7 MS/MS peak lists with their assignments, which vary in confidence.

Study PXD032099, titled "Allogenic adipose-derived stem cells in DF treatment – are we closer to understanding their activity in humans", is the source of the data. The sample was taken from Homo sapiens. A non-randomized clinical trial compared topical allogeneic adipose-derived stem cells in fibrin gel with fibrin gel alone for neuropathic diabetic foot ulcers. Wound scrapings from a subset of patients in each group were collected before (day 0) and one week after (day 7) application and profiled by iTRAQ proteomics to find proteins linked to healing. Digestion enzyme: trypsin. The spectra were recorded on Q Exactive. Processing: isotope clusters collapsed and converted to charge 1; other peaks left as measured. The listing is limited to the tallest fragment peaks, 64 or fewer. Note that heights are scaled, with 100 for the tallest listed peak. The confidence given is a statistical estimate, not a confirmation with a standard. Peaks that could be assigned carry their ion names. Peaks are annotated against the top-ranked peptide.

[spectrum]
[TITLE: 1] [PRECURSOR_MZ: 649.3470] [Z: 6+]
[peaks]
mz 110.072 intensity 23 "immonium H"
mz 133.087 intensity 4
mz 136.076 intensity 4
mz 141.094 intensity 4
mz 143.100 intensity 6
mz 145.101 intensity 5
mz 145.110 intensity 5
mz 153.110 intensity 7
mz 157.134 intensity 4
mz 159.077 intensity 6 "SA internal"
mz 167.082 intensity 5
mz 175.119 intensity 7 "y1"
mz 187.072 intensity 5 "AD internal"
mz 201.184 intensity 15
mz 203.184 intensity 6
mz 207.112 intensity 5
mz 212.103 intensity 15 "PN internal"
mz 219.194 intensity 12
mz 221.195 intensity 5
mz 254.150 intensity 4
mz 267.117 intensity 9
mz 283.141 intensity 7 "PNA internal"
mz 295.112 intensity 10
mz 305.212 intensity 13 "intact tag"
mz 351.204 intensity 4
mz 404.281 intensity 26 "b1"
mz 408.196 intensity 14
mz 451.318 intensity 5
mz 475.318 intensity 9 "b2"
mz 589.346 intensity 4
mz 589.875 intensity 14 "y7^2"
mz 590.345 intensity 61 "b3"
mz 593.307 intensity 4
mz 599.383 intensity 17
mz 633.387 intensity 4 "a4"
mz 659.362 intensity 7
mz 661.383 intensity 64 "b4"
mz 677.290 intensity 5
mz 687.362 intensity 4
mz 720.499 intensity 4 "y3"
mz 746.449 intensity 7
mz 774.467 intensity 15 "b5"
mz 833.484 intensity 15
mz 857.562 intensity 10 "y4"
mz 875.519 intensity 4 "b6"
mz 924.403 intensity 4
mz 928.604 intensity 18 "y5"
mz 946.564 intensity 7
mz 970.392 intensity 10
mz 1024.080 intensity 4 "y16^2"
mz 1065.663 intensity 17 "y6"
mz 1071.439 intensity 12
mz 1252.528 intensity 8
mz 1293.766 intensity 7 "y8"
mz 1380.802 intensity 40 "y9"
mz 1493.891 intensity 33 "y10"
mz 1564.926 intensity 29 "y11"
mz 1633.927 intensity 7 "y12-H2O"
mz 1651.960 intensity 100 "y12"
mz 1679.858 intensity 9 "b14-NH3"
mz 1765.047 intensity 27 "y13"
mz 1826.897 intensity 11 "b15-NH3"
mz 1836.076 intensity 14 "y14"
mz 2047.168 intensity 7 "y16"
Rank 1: [+304.2054]-VADALTNAVAHVDDM[+15.9949]PNALSALSDLHAHK[+304.2054]LR isolated at M+1
Confidence in the match: about even, 55%
Alternative assignments: [+304.2054]-VADALTN[+0.9840]AVAHVDDM[+15.9949]PNALSALSDLHAHK[+304.2054]LR (less likely, 35%); [+304.2054]-VADALTNAVAHVDDM[+15.9949]PN[+0.9840]ALSALSDLHAHK[+304.2054]LR (less likely, 10%)
A deamidated peptide is hard to tell from a heavier isotope of the unmodified one.
Taxon: Homo sapiens; Measured neutral mass: 3890.038 Da (M+1 peak)

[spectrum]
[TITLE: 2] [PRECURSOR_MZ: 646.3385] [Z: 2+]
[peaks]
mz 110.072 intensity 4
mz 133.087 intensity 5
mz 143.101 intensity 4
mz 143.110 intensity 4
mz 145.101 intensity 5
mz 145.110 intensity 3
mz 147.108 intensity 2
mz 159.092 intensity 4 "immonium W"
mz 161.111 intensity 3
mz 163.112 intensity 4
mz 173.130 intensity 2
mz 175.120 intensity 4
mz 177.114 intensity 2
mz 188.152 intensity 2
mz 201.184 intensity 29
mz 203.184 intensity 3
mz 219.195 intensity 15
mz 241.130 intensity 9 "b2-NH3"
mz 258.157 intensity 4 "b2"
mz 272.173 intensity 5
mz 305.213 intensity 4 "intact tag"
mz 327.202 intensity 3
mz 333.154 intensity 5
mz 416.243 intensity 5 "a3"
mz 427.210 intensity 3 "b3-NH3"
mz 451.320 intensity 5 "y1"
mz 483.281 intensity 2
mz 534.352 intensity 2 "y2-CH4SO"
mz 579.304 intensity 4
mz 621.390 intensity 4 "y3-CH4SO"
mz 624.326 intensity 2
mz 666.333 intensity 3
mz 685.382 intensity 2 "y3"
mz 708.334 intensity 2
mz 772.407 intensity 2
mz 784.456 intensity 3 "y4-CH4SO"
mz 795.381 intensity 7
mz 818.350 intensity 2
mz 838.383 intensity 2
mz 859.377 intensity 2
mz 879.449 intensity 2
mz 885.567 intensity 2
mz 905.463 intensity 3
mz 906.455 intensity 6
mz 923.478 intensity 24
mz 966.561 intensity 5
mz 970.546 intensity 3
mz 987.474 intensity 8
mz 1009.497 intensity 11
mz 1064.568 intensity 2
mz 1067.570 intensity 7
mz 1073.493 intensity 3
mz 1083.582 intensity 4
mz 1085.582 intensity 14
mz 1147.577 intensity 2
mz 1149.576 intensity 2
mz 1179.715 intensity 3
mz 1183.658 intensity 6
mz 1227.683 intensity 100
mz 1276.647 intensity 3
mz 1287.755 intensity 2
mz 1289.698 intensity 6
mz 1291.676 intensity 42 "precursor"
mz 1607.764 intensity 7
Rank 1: TRWYSM[+15.9949]K[+304.2054]
Confidence in the match: less likely, 25%
Alternative assignments: other (more likely than not, 75%)
Measured neutral mass: 1290.662 Da

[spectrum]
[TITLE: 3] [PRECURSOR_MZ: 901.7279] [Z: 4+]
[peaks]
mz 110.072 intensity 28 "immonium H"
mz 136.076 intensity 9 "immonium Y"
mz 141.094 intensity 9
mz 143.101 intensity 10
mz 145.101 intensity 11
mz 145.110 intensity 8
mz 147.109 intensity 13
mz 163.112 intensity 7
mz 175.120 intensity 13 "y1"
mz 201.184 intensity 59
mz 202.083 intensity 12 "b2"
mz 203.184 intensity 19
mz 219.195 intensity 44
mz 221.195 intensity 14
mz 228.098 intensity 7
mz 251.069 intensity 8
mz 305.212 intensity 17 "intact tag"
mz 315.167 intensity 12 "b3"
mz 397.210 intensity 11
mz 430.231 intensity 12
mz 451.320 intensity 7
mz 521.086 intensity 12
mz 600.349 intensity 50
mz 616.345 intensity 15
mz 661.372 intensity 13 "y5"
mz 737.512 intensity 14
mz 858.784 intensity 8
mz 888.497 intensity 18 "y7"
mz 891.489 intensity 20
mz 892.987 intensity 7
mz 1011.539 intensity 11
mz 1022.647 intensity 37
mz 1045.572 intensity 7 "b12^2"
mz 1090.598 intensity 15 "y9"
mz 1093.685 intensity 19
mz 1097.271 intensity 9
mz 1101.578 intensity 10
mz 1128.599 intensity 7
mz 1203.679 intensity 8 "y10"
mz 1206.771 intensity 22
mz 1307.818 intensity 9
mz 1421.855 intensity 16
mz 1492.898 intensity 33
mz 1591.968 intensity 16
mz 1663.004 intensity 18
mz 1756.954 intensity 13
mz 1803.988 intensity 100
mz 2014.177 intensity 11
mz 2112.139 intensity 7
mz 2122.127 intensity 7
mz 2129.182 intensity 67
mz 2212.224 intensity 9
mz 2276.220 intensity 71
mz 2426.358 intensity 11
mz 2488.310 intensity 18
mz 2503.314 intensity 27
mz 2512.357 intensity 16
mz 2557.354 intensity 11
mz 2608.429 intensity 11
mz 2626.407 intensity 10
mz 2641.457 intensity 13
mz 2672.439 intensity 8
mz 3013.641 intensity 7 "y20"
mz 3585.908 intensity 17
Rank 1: NSLFEYQK[+304.2054]NNK[+304.2054]DSHSLTTNIMEILR
Confidence in the match: highly likely, 90%
Precursor error: -4.2 ppm; Intensity explained: 14%; Cleavages seen: 9 of 24; Taxon: Homo sapiens; Measured neutral mass: 3602.882 Da; Residues whose order the peaks leave open: N1-S2, F4-E5, Y6-D12, S13-S15, N19-I20, M21-L24

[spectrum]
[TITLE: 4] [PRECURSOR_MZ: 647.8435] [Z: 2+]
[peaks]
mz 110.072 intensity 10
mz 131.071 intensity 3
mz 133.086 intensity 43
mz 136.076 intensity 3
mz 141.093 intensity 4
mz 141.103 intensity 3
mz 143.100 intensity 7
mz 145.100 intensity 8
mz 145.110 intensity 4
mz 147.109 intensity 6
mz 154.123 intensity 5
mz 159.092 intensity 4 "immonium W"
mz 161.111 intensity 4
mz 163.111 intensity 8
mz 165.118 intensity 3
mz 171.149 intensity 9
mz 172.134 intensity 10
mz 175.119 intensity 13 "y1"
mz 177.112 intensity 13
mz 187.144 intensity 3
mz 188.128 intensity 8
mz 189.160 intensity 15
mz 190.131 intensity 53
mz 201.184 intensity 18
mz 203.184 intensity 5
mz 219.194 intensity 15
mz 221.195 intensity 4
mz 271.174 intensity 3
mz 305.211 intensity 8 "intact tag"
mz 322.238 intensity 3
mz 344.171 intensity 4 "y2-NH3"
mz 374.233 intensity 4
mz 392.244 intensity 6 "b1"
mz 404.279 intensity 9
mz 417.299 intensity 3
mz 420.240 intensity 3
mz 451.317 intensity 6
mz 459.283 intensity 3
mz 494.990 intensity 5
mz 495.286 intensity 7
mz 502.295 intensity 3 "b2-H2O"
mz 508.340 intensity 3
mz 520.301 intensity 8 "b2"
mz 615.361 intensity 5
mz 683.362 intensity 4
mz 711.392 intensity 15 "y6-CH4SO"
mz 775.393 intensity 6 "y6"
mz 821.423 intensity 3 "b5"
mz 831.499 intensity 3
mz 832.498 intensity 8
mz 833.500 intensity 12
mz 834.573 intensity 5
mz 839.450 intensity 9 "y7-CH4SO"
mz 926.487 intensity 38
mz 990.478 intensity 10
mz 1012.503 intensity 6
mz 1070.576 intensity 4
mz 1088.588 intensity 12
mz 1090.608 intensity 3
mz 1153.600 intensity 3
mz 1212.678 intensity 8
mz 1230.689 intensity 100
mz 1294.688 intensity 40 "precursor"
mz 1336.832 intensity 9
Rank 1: [+304.2054]-SQPM[+15.9949]GLWR
Confidence in the match: about even, 55%
Alternative assignments: other (about even, 45%)
Measured neutral mass: 1293.672 Da

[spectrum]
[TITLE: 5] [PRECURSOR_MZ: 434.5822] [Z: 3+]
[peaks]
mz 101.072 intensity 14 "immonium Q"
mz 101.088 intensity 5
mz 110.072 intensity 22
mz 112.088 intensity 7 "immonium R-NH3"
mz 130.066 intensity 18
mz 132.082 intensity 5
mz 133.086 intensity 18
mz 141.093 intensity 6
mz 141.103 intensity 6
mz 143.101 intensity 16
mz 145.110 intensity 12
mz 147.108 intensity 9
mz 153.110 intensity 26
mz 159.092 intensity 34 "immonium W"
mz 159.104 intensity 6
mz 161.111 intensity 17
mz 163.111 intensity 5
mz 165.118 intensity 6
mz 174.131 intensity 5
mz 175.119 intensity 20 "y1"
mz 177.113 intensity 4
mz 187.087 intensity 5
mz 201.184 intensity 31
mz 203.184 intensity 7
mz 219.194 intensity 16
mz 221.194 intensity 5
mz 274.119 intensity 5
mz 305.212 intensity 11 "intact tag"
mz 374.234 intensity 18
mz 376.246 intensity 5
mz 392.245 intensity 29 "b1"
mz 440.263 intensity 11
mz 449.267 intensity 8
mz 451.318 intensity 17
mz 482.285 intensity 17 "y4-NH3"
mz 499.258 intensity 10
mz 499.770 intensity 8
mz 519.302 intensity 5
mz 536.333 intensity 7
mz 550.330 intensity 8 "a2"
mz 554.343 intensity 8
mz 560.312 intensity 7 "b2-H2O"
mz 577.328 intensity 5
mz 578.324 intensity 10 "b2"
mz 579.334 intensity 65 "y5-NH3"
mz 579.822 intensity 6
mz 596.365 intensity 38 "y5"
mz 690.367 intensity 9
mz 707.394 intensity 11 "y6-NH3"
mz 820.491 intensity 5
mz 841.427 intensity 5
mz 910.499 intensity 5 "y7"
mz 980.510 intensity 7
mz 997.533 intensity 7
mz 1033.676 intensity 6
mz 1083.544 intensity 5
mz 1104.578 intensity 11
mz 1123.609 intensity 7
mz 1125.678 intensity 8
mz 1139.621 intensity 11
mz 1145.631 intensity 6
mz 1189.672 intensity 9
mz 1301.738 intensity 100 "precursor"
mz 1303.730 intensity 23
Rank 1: [+304.2054]-SWQPPRAR
Confidence in the match: highly likely, 95%
Precursor error: -4.6 ppm; Intensity explained: 44%; Cleavages seen: 4 of 7; Taxon: Homo sapiens; Measured neutral mass: 1300.725 Da; Residues whose order the peaks leave open: P4-A7

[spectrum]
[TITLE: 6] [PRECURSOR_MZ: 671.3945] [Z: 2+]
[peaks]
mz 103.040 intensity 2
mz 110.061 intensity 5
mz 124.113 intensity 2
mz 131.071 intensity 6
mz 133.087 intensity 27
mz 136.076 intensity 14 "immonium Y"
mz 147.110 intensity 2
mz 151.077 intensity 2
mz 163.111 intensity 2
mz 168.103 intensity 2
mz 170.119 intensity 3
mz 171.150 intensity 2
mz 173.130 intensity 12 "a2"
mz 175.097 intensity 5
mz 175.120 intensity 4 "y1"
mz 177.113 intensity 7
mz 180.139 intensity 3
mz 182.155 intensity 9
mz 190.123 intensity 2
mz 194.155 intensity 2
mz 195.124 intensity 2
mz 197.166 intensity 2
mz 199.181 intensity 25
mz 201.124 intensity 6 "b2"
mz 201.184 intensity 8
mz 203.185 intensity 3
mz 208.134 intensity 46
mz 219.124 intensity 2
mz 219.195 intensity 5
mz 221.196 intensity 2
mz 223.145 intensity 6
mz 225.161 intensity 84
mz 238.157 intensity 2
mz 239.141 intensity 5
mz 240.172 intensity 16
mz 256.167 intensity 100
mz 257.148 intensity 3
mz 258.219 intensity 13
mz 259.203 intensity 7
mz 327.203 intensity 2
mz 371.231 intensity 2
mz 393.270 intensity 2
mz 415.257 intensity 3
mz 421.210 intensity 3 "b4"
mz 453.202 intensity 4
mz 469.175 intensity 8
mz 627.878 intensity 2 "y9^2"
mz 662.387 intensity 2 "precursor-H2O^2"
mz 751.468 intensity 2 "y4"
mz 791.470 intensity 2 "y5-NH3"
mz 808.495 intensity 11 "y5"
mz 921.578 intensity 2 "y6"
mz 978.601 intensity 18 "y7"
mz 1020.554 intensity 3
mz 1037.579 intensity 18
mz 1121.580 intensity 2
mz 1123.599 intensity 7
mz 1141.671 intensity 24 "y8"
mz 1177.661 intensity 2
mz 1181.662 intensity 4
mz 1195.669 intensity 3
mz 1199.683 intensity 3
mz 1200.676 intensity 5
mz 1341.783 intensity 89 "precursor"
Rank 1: SLYGLGGSK[+304.2054]R
Confidence in the match: highly likely, 90%
Precursor error: +1.9 ppm; Intensity explained: 28%; Cleavages seen: 7 of 9; Measured neutral mass: 1340.774 Da; Residues whose order the peaks leave open: G7-K9

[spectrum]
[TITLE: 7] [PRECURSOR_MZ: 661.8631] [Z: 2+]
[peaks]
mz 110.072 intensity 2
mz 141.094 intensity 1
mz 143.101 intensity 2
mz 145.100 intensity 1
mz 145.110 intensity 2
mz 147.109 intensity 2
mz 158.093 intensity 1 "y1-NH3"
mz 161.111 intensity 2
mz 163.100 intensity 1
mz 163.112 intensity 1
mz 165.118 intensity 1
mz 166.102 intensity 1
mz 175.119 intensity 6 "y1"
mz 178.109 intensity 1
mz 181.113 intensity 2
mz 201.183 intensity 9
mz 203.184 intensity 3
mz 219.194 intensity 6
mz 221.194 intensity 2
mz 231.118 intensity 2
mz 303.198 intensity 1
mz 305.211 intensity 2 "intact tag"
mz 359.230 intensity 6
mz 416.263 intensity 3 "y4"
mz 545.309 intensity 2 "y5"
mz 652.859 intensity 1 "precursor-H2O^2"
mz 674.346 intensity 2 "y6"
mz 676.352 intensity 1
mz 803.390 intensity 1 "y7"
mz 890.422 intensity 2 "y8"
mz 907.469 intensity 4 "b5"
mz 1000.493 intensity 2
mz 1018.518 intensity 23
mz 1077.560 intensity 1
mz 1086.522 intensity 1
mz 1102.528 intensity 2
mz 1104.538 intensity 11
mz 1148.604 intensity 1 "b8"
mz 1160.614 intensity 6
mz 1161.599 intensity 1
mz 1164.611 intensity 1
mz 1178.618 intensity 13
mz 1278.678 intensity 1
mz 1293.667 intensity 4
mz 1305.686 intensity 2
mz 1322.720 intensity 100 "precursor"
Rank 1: K[+304.2054]SEEEVAAR
Confidence in the match: more likely than not, 80%
Alternative assignments: [+304.2054]-KSEEEVAAR (less likely, 5%)
The doubt is over which residue is modified.
Taxon: Homo sapiens; Measured neutral mass: 1321.712 Da